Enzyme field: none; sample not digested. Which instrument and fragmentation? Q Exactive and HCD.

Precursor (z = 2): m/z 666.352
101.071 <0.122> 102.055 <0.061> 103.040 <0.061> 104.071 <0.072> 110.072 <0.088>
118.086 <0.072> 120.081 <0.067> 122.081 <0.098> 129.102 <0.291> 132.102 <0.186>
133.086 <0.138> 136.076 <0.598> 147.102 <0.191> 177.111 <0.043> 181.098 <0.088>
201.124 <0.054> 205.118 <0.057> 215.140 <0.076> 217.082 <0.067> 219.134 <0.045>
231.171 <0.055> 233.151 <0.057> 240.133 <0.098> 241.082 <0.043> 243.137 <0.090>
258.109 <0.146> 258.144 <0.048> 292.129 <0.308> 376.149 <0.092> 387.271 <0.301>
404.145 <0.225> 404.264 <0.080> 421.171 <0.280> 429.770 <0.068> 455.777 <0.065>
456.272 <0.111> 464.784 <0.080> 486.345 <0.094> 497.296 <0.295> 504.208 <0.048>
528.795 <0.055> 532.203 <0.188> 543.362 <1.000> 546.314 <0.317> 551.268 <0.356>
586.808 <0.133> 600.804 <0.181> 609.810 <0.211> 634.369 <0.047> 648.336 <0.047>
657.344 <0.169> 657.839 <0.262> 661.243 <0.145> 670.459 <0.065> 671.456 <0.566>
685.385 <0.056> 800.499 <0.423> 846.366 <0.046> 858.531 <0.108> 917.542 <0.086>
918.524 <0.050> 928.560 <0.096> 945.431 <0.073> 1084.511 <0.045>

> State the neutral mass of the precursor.
1330.689 Da; that is (m/z − 1.00728) times 2.

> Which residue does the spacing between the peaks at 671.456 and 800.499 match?
Observed 129.043, residue mass 129.043, matched to glutamate (E).

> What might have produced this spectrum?
(pyro)-QEYQEKGVRVL (0.99)

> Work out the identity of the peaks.
101.071  immonium Q
102.055  immonium E
132.102  y1+
136.076  immonium Y
231.171  y2+
240.133  int EK-H2O
241.082  b2+
258.109  int QE
258.144  int EK
292.129  int YQ
376.149  a3+
387.271  y3+
404.145  b3+
421.171  int EYQ
455.777  y8-H2O++
456.272  y8-NH3++
464.784  y8++
504.208  a4+
532.203  b4+
543.362  y5+
546.314  y9++
551.268  b9++
600.804  b10++
657.344  prec-H2O++
657.839  prec-NH3++
661.243  b5+
671.456  y6+
800.499  y7+
846.366  b7+
928.560  y8+
945.431  b8+
1084.511  b9-NH3+

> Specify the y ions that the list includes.
y1, y2, y3, y5, y6, y7, y8 and y9.